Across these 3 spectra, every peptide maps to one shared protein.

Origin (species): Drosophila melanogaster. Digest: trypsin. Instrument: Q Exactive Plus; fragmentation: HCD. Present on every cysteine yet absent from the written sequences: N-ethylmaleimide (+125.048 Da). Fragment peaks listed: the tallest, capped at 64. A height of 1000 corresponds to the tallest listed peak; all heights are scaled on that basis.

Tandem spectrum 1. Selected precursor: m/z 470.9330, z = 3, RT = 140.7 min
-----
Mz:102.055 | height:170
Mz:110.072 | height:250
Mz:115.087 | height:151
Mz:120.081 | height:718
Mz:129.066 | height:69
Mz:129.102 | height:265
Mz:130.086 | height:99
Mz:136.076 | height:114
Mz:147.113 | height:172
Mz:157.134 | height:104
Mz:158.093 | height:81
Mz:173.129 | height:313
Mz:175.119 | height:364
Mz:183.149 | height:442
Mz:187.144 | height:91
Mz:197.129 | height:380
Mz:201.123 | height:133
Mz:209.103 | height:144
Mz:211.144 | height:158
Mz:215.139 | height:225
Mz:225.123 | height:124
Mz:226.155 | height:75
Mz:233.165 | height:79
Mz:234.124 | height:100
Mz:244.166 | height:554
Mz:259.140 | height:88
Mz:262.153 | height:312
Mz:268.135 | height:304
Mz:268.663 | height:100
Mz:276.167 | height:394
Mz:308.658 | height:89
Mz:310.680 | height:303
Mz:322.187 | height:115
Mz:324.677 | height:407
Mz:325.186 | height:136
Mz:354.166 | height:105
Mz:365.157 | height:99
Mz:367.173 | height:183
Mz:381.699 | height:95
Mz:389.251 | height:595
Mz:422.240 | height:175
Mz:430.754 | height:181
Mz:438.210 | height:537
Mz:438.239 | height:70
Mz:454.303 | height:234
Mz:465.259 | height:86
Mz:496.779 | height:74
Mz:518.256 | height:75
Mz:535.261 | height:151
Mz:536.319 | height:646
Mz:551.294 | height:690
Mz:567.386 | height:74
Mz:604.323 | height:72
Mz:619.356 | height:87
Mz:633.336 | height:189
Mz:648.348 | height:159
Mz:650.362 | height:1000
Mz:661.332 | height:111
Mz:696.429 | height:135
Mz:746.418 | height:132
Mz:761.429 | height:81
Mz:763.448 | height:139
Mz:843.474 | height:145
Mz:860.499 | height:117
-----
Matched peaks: y_1 175.119, y_2 276.167, y_3 389.251, y_4 536.319, y_4++ 268.663, y_5 650.362, y_6 763.448, y_7 860.499, y_7++ 430.754, b_3 367.173, b_4 438.210, b_5 551.294, b_6 648.348, b_6++ 324.677, b_7 761.429, b_8++ 438.239, y_1-NH3 158.093, y_2-NH3 259.140, y_5-NH3 633.336, y_6-NH3 746.418, y_7-NH3 843.474, y_7-NH3++ 422.240, prec-NH3+++ 465.259, internal IP-CO 183.149, internal LT-CO 187.144, internal LT-H2O 197.129, internal HA 209.103, internal IP 211.144, internal LT 215.139, internal HAI 322.187, internal PLN 325.186, imm H 110.072, imm F 120.081
Candidate sequences:
#1 TQHAIPLNFLTR (99%)

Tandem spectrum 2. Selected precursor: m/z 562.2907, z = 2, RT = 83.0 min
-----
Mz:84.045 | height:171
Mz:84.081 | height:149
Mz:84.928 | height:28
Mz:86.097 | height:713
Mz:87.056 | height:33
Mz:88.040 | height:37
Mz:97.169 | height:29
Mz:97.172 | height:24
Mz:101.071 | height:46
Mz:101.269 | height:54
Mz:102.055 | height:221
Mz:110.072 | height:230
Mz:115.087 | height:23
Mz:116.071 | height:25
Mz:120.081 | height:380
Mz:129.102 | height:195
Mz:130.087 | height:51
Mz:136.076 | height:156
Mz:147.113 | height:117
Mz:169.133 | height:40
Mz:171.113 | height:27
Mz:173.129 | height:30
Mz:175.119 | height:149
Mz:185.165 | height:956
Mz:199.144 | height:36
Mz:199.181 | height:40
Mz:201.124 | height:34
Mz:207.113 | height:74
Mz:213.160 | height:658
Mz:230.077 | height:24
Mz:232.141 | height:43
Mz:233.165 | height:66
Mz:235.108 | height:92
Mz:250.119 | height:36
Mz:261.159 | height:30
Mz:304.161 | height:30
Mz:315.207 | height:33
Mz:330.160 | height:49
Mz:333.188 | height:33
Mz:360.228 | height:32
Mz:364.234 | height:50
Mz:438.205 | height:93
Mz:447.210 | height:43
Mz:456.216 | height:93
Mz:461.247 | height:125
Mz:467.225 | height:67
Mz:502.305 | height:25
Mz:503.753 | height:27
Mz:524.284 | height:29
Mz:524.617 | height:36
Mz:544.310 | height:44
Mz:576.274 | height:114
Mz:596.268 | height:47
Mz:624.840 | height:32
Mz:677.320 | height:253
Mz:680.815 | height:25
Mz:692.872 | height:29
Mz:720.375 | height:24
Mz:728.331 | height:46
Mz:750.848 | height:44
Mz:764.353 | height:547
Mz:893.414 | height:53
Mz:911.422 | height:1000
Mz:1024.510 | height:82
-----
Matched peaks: y_1 175.119, y_2 232.141, y_3 333.188, y_4 461.247, y_5 576.274, y_6 677.320, y_7 764.353, y_8 911.422, y_8++ 456.216, y_9 1024.510, b_2 213.160, b_3 360.228, y_6-H2O++ 330.160, y_8-H2O 893.414, y_8-H2O++ 447.210, y_9-H2O++ 503.753, a_2 185.165, internal FS-CO 207.113, internal LF-CO 233.165, internal FS 235.108, internal LF 261.159, imm Q-NH3 84.045, imm L/I 86.097, imm D 88.040, imm Q 101.071, imm F 120.081
Candidate sequences:
#1 VLFSTDQTGR (99%)

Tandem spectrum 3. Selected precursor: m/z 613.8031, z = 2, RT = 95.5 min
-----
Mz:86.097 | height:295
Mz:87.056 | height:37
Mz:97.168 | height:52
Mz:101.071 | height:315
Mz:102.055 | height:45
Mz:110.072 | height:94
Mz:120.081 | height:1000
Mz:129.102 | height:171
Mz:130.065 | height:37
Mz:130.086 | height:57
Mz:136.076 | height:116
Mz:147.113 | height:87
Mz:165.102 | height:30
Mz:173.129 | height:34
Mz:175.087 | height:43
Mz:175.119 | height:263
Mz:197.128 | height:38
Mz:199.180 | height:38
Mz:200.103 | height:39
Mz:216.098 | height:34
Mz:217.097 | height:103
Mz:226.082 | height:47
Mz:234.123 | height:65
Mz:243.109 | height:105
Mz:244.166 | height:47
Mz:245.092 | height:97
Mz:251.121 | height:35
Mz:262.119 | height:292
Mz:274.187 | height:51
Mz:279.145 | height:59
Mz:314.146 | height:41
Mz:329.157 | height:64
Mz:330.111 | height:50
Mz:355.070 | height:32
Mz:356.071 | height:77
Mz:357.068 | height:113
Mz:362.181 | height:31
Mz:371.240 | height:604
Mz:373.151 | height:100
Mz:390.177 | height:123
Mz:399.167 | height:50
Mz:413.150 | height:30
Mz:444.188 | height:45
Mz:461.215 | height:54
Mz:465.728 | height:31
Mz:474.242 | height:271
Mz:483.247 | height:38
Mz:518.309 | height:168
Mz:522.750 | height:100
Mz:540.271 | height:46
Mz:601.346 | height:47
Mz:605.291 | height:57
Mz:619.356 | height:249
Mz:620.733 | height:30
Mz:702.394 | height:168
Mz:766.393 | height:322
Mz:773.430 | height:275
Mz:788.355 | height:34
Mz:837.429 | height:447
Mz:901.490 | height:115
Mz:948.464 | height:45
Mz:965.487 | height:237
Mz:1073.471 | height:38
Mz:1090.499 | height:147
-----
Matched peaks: y_1 175.119, y_2 274.187, y_3 371.240, y_4 518.309, y_5 619.356, y_6 766.393, y_7 837.429, y_8 965.487, y_8++ 483.247, y_9++ 540.271, b_2 262.119, b_3 390.177, b_4 461.215, y_5-H2O 601.346, y_6-CH4SO 702.394, y_7-CH4SO 773.430, y_8-CH4SO 901.490, y_8-NH3 948.464, y_8-H2O++ 474.242, b_2-NH3 245.092, b_3-NH3 373.151, b_4-NH3 444.188, a_2 234.123, a_3 362.181, prec-NH3++ 605.291, internal PV 197.128, internal QA 200.103, internal NQ 243.109, internal NQA 314.146, imm N 87.056, imm Q 101.071, imm F 120.081
Candidate sequences:
#1 FNQAM(+15.99)TFPVR (99%)

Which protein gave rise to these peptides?
Condensin complex subunit 1 (Cap-D2, Q9VAJ1).

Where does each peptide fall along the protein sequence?
FNQAMTFPVR (237-246), TQHAIPLNFLTR (396-407), VLFSTDQTGR (665-674).

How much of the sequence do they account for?
The sequence coverage is 32 of 1380 residues, equal to 2%.